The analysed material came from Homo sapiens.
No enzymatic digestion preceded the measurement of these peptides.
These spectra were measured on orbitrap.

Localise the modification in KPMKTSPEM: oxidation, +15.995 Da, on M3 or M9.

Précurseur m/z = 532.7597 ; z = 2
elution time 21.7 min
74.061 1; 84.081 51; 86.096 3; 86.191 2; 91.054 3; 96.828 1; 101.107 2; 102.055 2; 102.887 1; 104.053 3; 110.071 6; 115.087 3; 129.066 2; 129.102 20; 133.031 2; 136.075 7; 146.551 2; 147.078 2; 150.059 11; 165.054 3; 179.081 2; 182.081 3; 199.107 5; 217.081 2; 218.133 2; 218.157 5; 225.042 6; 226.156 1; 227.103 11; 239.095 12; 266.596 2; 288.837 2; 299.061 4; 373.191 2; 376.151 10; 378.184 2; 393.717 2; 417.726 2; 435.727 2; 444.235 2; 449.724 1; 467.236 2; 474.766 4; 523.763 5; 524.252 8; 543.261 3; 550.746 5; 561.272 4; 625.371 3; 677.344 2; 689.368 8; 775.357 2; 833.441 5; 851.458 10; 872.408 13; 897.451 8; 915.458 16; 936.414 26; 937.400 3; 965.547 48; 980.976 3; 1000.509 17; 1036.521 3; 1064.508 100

M3 carries the modification: KPM(+15.99)KTSPEM. Supporting ion data: y1 at 150.059, y3 at 376.151 and b8 at 915.458. Fit: M3, not M9.

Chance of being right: 0.99
Assigned peaks: imm T = 74.061, imm K-NH3 = 84.081, a1 = 101.107, imm E = 102.055, imm M = 104.053, y1 = 150.059, b2 = 226.156, b3 = 373.191, y3 = 376.151, b7 2+ = 393.717, b8-NH3 2+ = 449.724, p-H2O 2+ = 523.763, p-NH3 2+ = 524.252, int. PM(+15.99)KTS = 561.272, b6-CH4SO = 625.371, b6 = 689.368, b8-CH4SO = 851.458, b8-H2O = 897.451, b8 = 915.458, y8 = 936.414, p = 1064.508